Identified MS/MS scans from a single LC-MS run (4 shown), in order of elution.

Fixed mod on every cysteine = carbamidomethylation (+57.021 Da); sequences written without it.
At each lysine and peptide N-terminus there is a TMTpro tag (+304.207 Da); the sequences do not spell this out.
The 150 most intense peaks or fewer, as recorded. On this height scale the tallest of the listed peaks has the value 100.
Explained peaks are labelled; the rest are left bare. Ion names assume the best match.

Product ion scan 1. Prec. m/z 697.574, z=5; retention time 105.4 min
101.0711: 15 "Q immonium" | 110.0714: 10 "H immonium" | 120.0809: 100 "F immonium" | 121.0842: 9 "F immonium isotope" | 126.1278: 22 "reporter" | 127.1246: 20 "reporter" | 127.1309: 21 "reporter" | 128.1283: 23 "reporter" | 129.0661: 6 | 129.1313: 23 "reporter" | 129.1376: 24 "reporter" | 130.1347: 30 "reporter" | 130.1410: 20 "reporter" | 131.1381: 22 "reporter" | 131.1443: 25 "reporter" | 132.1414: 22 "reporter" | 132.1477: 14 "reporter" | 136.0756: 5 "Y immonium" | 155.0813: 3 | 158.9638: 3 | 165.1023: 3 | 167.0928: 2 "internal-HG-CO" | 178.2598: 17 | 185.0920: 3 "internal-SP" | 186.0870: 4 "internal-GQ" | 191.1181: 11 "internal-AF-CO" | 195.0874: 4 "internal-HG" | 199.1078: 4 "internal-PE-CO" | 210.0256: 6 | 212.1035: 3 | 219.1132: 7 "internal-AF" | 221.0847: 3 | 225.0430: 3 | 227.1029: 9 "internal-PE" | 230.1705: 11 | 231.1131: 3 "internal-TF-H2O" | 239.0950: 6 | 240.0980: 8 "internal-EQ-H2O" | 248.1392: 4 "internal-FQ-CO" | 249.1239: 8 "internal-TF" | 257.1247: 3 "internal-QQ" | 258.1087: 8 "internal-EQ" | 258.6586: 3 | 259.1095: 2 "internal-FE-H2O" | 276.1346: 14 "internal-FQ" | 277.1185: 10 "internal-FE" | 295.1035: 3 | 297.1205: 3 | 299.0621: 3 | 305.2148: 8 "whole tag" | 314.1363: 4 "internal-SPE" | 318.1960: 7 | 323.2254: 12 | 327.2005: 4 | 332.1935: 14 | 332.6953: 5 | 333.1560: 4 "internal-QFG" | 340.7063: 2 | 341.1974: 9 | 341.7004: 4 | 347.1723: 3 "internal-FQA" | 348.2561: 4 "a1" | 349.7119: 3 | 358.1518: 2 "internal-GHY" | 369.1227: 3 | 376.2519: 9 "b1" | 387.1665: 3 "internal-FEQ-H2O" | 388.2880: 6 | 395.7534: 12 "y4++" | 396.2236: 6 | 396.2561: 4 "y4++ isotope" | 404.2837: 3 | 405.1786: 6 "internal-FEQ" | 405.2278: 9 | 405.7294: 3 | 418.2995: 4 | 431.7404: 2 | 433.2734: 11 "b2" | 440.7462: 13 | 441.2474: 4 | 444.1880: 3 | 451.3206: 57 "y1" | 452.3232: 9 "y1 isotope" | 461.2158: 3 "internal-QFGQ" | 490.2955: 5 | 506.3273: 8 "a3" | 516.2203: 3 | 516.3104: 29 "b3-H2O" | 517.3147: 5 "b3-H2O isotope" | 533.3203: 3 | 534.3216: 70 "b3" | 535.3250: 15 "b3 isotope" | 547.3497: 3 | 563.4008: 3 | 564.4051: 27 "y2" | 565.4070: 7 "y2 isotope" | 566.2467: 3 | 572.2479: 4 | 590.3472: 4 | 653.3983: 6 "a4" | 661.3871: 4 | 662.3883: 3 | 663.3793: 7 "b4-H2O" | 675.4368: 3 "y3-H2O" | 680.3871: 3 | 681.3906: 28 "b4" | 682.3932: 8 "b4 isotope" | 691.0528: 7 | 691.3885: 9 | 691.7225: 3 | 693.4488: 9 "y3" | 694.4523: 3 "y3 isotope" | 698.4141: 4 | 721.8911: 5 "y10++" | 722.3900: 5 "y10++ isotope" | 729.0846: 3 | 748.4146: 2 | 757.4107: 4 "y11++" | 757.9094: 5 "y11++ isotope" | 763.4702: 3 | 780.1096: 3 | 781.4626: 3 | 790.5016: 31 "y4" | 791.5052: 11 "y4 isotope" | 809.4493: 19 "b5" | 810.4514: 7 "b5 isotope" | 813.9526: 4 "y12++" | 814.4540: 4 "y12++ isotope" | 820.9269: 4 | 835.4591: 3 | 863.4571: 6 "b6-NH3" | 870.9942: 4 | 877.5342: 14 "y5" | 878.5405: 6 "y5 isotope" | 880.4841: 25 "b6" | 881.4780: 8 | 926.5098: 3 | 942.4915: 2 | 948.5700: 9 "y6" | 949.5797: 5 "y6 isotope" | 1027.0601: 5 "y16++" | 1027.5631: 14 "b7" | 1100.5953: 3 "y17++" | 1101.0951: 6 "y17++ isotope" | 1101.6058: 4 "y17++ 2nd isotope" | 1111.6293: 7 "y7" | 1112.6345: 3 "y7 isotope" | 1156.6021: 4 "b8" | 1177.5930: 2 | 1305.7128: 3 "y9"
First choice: AGTFQAFEQFGQQLLAHGHYASPEIK
Estimated confidence: 0.99
Close rivals: n/a

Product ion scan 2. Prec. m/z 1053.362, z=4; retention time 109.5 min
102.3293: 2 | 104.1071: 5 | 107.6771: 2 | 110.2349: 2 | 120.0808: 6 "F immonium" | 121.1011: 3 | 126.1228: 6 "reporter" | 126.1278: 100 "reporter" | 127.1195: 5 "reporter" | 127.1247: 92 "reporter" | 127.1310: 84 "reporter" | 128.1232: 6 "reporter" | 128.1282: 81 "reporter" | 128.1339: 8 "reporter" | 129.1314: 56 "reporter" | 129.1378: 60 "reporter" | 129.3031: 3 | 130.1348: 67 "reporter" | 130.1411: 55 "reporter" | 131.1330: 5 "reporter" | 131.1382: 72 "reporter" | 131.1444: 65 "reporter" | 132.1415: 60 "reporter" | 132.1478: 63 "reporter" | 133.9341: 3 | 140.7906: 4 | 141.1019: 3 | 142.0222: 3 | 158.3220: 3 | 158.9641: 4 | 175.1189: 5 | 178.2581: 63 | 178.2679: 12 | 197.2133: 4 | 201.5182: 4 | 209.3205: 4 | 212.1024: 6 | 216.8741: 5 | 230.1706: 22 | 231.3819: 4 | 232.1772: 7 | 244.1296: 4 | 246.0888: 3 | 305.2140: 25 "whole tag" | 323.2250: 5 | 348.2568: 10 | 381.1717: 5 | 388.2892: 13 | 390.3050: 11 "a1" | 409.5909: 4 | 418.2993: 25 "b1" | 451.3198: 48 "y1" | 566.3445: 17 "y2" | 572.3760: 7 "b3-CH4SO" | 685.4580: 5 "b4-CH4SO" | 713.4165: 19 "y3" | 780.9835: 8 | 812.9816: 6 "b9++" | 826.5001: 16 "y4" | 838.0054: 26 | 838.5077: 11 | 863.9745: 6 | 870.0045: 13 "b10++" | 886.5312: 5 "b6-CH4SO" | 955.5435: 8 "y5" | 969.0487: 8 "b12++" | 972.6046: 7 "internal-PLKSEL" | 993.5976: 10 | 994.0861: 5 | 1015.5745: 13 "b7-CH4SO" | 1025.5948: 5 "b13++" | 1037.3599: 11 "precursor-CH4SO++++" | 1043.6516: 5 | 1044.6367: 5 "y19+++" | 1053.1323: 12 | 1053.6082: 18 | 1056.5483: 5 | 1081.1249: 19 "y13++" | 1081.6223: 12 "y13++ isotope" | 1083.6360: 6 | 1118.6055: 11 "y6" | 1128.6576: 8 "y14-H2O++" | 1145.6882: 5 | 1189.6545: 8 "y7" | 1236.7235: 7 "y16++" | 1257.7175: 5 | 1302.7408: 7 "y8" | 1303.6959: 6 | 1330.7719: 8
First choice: LM(ox)ALSNEIKNPTIPLKSELAYEIFDK
Estimated confidence: 0.99
Close rivals: n/a

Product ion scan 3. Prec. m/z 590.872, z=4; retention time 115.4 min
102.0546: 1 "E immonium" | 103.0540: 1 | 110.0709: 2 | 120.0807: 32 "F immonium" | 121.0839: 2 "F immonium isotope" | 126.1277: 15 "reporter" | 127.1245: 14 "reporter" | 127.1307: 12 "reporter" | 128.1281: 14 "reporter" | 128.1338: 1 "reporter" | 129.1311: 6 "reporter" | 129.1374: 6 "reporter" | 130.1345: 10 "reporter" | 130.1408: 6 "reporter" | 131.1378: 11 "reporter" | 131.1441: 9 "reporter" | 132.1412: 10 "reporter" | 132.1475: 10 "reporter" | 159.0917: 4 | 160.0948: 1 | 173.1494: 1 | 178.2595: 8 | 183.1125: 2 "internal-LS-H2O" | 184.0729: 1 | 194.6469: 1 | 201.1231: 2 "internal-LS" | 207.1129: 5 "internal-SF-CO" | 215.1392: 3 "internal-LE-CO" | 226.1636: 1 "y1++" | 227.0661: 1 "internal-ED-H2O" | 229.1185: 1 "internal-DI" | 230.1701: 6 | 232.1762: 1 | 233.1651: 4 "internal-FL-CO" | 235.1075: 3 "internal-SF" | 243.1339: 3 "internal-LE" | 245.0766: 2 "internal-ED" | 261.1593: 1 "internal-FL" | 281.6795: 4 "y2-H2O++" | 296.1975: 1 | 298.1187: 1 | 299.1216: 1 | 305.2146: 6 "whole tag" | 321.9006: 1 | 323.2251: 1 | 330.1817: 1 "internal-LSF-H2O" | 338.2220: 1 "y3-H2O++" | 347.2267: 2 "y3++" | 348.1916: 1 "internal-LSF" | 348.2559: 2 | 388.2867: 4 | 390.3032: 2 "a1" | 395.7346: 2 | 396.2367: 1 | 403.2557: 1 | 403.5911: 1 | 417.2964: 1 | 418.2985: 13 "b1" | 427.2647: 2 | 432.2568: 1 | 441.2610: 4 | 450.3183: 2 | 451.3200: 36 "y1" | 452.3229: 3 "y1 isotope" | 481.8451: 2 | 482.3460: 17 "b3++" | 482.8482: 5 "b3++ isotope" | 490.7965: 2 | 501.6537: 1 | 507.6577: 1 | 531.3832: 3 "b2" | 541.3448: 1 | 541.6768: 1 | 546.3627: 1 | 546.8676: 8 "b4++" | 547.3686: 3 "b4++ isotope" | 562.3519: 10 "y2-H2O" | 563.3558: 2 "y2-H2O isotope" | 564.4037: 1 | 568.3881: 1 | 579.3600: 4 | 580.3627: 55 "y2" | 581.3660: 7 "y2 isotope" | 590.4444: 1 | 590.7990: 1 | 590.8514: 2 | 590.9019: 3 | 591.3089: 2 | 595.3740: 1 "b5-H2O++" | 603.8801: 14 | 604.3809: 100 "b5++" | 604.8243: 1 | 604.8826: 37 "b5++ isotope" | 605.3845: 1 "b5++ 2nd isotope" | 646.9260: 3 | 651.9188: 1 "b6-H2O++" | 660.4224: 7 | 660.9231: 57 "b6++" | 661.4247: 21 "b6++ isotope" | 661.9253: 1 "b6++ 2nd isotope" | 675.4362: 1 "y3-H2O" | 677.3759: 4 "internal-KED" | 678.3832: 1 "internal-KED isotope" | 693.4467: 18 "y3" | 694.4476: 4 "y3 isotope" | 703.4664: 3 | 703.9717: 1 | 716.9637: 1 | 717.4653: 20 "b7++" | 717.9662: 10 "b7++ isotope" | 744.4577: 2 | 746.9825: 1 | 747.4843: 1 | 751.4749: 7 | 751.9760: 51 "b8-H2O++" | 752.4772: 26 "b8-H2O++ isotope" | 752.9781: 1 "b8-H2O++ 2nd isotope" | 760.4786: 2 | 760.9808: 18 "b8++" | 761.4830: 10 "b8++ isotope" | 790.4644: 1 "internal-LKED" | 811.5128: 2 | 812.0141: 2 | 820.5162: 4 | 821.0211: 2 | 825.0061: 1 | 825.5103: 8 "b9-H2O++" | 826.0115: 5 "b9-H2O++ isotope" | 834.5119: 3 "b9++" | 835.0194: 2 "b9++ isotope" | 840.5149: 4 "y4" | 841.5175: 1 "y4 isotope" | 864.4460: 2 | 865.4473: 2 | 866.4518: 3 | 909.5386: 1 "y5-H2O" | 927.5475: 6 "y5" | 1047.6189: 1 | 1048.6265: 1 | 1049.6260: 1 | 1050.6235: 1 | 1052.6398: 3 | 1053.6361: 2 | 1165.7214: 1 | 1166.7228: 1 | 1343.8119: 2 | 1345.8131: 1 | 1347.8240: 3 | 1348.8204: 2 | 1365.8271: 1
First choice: ILKEDILSFLEK
Estimated confidence: 0.99
Close rivals: n/a

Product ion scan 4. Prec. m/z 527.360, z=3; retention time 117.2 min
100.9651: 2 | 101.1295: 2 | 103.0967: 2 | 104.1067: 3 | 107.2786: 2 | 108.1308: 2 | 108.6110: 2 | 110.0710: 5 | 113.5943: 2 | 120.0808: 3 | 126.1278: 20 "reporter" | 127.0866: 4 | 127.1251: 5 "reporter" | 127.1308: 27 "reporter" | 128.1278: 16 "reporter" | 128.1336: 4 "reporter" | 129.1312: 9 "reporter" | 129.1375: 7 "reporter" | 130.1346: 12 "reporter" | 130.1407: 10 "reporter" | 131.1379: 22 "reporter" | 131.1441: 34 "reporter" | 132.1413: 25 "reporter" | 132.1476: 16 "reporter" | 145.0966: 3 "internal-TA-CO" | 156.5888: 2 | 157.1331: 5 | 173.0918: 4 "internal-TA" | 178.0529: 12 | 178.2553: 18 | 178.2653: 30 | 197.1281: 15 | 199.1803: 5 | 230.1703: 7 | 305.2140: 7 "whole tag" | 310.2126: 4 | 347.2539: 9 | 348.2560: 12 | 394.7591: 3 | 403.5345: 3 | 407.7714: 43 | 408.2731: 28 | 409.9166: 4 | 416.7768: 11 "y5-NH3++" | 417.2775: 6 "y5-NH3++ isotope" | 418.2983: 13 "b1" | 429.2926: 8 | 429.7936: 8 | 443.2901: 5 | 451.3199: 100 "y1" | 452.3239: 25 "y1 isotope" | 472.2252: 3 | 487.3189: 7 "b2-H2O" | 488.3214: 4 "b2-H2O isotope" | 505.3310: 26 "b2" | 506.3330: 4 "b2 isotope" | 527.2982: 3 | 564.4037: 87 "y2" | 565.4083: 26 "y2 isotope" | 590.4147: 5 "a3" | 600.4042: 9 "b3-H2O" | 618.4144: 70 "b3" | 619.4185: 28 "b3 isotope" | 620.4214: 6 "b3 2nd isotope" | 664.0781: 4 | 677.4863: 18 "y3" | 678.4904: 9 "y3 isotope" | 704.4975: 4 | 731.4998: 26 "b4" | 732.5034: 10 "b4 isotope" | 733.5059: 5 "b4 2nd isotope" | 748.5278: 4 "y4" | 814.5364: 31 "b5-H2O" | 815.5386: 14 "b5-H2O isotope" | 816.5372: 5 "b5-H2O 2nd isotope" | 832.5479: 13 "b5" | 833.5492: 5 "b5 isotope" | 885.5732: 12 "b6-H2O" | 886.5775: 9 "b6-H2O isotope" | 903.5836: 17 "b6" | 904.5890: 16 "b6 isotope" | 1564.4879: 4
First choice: LSLLTAILK
Estimated confidence: 0.99
Close rivals: n/a

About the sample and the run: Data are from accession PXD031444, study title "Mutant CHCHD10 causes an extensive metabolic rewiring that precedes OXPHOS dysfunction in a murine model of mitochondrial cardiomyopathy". Organism of origin: Mus musculus. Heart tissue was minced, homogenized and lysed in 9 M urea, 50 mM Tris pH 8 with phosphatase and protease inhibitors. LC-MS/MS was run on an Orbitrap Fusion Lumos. Recorded for this sample: material: heart. Proteins were cut into peptides with trypsin. These are HCD spectra acquired on Orbitrap Fusion Lumos.